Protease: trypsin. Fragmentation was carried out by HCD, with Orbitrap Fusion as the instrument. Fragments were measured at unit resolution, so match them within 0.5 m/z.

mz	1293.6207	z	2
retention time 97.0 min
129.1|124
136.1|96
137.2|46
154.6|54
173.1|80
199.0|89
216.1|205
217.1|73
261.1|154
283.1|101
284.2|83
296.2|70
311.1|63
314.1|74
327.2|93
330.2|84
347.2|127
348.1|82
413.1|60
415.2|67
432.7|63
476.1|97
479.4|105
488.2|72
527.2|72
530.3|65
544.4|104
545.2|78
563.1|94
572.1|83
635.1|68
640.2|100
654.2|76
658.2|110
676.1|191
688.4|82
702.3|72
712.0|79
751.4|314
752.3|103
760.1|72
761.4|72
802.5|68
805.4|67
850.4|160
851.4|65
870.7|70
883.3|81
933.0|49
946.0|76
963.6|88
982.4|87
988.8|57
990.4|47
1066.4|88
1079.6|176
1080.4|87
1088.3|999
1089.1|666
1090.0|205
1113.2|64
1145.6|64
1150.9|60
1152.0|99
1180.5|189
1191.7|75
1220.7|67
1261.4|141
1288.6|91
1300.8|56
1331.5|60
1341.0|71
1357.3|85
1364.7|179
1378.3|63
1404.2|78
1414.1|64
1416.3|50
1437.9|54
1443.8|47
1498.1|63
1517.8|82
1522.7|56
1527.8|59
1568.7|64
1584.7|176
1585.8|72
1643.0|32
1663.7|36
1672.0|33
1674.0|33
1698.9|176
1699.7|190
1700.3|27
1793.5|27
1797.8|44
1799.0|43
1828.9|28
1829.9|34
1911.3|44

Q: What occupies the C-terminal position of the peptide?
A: That is lysine (K).

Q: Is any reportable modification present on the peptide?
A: The answer is no.

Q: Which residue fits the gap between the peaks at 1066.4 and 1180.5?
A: It works out to 114.1, which fits asparagine (N) (residue mass 114.0).

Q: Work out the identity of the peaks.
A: y1-H2O+ = 129.1, imm. Y = 136.1, b2-NH3+ = 199.0, b2+ = 216.1, y2+ = 261.1, b3-NH3+ = 330.2, b3+ = 347.2, b4+ = 476.1, y4+ = 479.4, b5+ = 563.1, b6-H2O+ = 658.2, b6+ = 676.1, y7+ = 751.4, y7+ isotope = 752.3, a7+ = 761.4, y8+ = 850.4, y8+ isotope = 851.4, y9+ = 963.6, y10+ = 1066.4, y11+ = 1180.5, y13+ = 1364.7, y14+ = 1527.8, y15+ = 1584.7, y15+ isotope = 1585.8, y16+ = 1698.9, y16+ isotope = 1699.7, y17+ = 1797.8

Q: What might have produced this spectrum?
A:
1. SQMESILVNGYALNCIVGSQSMNK - 99%